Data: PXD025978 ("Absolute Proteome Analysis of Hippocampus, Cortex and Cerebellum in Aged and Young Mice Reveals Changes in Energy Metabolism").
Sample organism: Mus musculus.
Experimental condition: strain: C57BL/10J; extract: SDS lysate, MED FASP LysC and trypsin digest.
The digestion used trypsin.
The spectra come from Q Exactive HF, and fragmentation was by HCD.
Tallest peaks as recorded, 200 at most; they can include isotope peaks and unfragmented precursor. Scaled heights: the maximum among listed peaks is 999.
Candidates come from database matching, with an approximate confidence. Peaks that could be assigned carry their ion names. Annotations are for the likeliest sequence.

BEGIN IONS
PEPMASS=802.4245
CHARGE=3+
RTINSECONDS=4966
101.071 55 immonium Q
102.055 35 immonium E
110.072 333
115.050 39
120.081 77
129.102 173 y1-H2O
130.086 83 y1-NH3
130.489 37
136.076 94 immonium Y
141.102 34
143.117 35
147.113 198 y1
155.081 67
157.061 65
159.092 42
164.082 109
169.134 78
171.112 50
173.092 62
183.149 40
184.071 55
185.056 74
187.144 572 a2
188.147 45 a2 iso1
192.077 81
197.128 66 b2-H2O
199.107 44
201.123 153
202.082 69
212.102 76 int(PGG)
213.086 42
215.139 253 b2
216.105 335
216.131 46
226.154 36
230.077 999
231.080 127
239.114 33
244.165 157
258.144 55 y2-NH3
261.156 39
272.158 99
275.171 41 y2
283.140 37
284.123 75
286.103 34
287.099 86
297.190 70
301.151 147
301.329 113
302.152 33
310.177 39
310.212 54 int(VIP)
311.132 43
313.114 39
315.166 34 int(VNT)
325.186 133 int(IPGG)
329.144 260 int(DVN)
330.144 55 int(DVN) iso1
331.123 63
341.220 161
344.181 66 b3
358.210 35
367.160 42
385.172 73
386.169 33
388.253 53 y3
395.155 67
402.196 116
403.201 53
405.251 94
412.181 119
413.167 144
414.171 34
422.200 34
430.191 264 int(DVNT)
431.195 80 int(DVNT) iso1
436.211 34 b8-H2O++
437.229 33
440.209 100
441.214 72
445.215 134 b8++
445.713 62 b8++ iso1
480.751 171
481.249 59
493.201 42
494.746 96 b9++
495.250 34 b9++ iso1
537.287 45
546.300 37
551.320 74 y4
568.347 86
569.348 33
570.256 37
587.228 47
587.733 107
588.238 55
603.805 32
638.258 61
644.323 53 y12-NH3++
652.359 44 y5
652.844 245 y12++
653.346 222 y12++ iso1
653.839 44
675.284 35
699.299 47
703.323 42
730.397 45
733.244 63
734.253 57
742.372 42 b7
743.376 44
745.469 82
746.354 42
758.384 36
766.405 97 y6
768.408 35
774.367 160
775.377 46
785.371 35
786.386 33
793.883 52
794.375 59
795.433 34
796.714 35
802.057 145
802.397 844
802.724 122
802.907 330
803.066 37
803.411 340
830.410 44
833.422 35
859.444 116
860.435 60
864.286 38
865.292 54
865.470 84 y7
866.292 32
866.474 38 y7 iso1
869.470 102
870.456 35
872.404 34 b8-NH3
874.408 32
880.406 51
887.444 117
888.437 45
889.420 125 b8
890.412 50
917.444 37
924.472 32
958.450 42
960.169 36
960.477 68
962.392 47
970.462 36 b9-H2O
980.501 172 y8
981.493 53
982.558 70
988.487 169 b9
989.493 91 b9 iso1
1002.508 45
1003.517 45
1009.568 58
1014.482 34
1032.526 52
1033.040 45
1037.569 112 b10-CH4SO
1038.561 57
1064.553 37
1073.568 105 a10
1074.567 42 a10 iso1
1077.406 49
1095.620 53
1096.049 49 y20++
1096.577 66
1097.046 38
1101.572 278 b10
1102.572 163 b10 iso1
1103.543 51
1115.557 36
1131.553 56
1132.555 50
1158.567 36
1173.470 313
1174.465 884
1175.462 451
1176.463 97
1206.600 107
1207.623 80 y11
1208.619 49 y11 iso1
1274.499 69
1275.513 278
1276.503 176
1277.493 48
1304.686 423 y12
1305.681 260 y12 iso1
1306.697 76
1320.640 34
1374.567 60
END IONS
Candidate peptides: {"TIEANGRM[Oxidation]VIPGGIDVNTYLQK": "99%"}
Matched intensity: 31%
Bond coverage: 15 of 21
Protein match: Dihydropyrimidinase-related protein 1 (Crmp1, P97427)
Order not shown by the fragments: T1-I2, A4-R7, G12-I14